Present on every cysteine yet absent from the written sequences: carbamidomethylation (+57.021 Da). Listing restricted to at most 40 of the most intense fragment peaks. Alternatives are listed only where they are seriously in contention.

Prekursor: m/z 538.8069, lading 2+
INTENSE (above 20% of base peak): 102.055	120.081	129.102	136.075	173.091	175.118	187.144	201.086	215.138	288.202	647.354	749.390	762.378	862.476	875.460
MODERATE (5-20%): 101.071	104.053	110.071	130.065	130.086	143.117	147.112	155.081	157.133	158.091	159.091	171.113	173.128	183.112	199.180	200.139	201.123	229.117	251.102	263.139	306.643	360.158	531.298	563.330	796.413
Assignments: y1 175.12, y5 563.33, y7 749.39, y8 862.48, b2 215.14, y1-NH3 158.09, a2 187.14, immonium E 102.06, immonium F 120.08
Proposed peptide: TLIGEAVFAR
Confidence in the match: leaning
Observed mass: 1075.599 Da

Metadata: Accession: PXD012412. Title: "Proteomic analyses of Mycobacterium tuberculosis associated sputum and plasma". Species listed for the study: Mycobacterium tuberculosis and Homo sapiens. Conditions of this sample: extract: FASP tryptic digest. The protease used was trypsin. Run on Q Exactive, fragmented with HCD.